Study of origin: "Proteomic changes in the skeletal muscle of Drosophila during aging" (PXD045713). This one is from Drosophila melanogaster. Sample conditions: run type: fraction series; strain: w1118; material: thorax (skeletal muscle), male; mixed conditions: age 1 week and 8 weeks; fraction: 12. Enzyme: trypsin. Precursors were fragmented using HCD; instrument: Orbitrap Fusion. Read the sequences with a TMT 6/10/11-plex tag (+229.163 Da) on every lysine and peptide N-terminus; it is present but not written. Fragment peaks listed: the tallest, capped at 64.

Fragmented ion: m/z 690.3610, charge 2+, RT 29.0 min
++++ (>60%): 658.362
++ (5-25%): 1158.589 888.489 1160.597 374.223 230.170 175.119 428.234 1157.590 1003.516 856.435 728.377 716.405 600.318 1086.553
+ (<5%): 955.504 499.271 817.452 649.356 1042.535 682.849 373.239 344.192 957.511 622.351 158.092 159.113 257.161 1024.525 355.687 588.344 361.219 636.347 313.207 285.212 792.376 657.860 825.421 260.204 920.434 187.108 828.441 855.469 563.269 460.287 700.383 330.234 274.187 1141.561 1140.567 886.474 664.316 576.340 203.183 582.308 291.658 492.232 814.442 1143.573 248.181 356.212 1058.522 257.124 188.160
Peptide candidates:
* M(ox)DATQQVSVR, 99%
Modified residues: oxidation on M1; Elemental formula: C53[13C]4H99N16[15N]O20S; Calculated monoisotopic mass: 1378.7078 Da; Error: -0.2 ppm; Share of listed intensity explained: 64%; Order taken from the database: none
Annotated peaks: 175.119 y1; 274.187 y2; 361.219 y3; 460.287 y4; 588.344 y5; 716.405 y6; 817.452 y7; 888.489 y8; 1003.516 y9; 492.232 b2; 563.269 b3; 664.316 b4; 792.376 b5; 920.434 b6; 158.092 y1-NH3; 257.161 y2-NH3; 344.192 y3-NH3; 428.234 b2-CH4SO; 499.271 b3-CH4SO; 600.318 b4-CH4SO; 728.377 b5-CH4SO; 856.435 b6-CH4SO; 955.504 b7-CH4SO; 1042.535 b8-CH4SO; 658.362 p-CH4SO++; 230.170 intact tag